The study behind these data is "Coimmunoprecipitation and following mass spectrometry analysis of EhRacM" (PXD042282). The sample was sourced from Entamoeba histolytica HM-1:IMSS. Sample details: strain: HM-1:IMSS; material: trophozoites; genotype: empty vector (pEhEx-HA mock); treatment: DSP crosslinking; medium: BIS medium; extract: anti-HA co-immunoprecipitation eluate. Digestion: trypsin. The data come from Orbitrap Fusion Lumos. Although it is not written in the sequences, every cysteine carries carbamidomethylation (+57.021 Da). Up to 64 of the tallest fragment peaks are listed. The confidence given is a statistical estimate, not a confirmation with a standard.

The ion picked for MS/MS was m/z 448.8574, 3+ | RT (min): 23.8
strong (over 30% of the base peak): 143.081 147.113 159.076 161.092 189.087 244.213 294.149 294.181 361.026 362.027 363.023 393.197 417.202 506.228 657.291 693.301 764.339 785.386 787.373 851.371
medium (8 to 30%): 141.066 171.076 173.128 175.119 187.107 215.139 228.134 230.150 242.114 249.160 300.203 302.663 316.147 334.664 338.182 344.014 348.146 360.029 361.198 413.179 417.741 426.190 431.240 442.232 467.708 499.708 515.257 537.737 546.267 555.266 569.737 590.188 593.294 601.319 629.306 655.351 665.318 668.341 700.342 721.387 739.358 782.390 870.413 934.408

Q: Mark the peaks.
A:
  147.11 y_1 +K
  294.18 y_2 +F
  431.24 y_3 +H
  546.27 y_4 +D
  693.30 y_5 +M[Oxidation]
  764.34 y_6 +A
  851.37 y_7 +S
  426.19 y_7^2+
  499.71 y_8^2+ +M[Oxidation]
  189.09 b_2 +ST
  629.31 y_5-CH4SO
  700.34 y_6-CH4SO
  787.37 y_7-CH4SO
  934.41 y_8-CH4SO
  467.71 y_8-CH4SO^2+
  569.74 y_10-H2O^2+
  171.08 b_2-H2O
  161.09 a_2

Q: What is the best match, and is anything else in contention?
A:
1. STGTM[Oxidation]SAM[Oxidation]DHFK [almost certain, 99%]

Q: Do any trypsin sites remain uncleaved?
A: No missed sites.